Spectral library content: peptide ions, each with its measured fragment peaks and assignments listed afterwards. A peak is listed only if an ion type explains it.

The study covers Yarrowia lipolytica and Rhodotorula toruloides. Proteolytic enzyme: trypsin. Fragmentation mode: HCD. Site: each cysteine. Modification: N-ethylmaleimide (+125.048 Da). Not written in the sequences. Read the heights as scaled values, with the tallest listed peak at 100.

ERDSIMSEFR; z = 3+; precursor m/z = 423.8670
120.080	3	F immonium
158.092	3	y1-NH3
175.118	11	y1
189.086	3	internal-SE-CO
217.081	3	internal-SE
217.113	1	y3-H2O^2
244.609	1	b4^2
260.629	1	y4-H2O^2
268.140	1	b2-H2O
269.634	2	y4^2
286.150	2	b2
305.160	9	y2-NH3
322.186	40	y2
326.149	1	y5-H2O^2
335.153	2	y5^2
383.166	2	b3-H2O
401.177	5	b3
433.219	3	y3-H2O
451.229	14	y3
460.214	11	a4
470.198	11	b4-H2O
488.209	56	b4
520.251	3	y4-H2O
521.236	2	y4-NH3
538.261	100	y4
548.243	4	b9^2
573.297	35	a5
583.282	7	b5-H2O
601.292	68	b5
651.290	13	y5-H2O
652.275	2	y5-NH3
669.300	51	y5
704.337	4	a6
732.330	9	b6
801.353	1	b7-H2O
Match confidence: high, 99%

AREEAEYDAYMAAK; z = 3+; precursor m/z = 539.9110
129.102	4	y1-H2O
130.086	2	y1-NH3
136.075	67	Y immonium
147.113	7	y1
159.076	3	internal-DA-CO
173.092	1	internal-EA-CO
187.071	2	internal-DA
200.139	2	y2-H2O
201.087	3	internal-EA
211.119	2	b2-NH3
218.150	8	y2
228.146	2	b2
235.108	2	b4-NH3^2
251.103	2	internal-YD-CO
267.116	2	internal-YM-CO
270.131	1	b5-H2O^2
279.098	13	internal-YD
289.188	13	y3
292.149	3	y5^2
295.110	2	internal-YM
343.660	4	b6^2
350.136	6	internal-YDA
357.189	2	b3
366.150	4	internal-AYM
420.229	18	y4
425.192	2	b7^2
437.187	2	internal-AYMA
458.240	1	a4
466.715	4	y8^2
481.176	2	internal-DAYM
482.706	3	b8^2
486.232	17	b4
529.275	4	a5
557.270	34	b5
583.294	31	y5
654.331	39	y6
658.319	11	a6
686.314	100	b6
751.347	4	y7-H2O
769.358	52	y7
821.385	3	a7
831.367	2	b7-H2O
849.377	9	b7
914.415	2	y8-H2O
932.424	21	y8
946.394	3	b8-H2O
964.404	16	b8
1035.441	9	b9
1043.453	2	y9-H2O
1198.505	2	b10
Match confidence: high, 99%

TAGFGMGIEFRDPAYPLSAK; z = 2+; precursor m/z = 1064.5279
120.080	5	F immonium
129.102	5	y1-H2O
130.086	8	y1-NH3
136.075	7	Y immonium
147.112	10	y1
211.142	6	internal-PL
218.149	9	y2
280.165	6	internal-PLS-H2O
298.174	9	internal-PLS
305.181	30	y3
416.197	6	b5-H2O
515.318	100	y5
678.376	13	y6
807.385	10	b15^2
846.470	65	y8
876.441	9	y16^2
978.489	18	y18^2
991.485	7	b19^2
1264.672	17	y11
1282.587	84	b12
1393.730	13	y12
1450.676	16	b14
1585.754	19	a15
1613.743	93	b15
1823.876	19	b17
Match confidence: high, 99%

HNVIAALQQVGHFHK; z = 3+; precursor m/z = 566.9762
110.071	66	H immonium
129.102	7	y1-H2O
130.086	7	y1-NH3
147.112	10	y1
252.109	31	b2
266.160	9	y2-H2O
284.170	13	y2
303.671	7	b6^2
351.177	16	b3
360.211	14	b7^2
431.241	13	y3
464.261	12	b4
482.243	12	y8-NH3^2
488.273	10	b9^2
490.753	8	y8^2
535.298	28	b5
560.972	45	parent-H2O^3
606.336	100	b6
618.336	7	y11^2
625.320	48	y5
674.876	14	y12^2
691.428	7	a7
708.376	10	b13^2
719.418	41	b7
724.395	49	y6
776.907	11	b14^2
781.433	30	y14^2
835.419	26	y7-NH3
847.475	15	b8
852.445	28	y7
963.482	19	y8-NH3
975.544	15	b9
980.506	14	y8
1093.593	7	y9
1235.660	8	y11
Match confidence: high, 99%